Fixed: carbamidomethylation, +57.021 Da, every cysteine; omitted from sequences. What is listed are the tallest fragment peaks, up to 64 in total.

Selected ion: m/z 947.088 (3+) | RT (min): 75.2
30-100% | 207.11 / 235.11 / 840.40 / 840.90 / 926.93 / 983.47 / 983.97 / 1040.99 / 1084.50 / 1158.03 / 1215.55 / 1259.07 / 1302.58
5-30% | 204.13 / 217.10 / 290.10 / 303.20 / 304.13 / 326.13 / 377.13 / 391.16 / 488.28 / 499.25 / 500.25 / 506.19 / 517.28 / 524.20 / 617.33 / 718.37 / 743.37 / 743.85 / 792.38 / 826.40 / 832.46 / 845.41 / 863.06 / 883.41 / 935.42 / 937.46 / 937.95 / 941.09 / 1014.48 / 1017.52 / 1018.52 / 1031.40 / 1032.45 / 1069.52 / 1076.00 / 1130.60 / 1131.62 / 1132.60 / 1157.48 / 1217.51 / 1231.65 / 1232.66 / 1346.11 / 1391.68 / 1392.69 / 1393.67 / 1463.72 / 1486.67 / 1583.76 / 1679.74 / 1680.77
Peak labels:
| m/z | ion |
|---|---|
| 826.40 | y14^2 |
| 883.41 | y15^2 +N |
| 926.93 | y16^2 +S |
| 983.47 | y17^2 +L |
| 1040.99 | y18^2 +D |
| 1084.50 | y19^2 +S |
| 1158.03 | y20^2 +F |
| 1215.55 | y21^2 +D |
| 1259.07 | y22^2 +S |
| 1302.58 | y23^2 +S |
| 1346.11 | y24^2 +S |
| 235.11 | b2 +FS |
| 524.20 | b5 +SSD |
| 1076.00 | y19-17^2 |
| 217.10 | b2-18 |
| 304.13 | b3-18 |
| 391.16 | b4-18 |
| 506.19 | b5-18 |
| 207.11 | a2 |
| 941.09 | parent-17^3 |
| 290.10 | internal SSD |
| 377.13 | internal SSSD |
| 983.97 | y17^2 isotope |
ID: FSSSDFSDLSNGEELQETCSSSLRR via the M+1 peak
Reliability: fairly high, 90%
Chemical formula: C115H180N34O48S
Monoisotopic mass: 2837.2410 Da
Protein: Nuclear autoantigen Sp-100 (SP100, P23497)
Protein positions: 450-474
Taxon: Homo sapiens
Neutral mass: 2838.242 Da (M+1 peak)
Order not shown by the fragments: G12-R25

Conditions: The sample was prepared from Homo sapiens. Recorded for this sample: strain: U2OS; treatment: hydroxyurea; time: 2 h; extract: His10-SUMO-2 conjugate purification (denaturing). The digestion used trypsin. Dissociation method: HCD.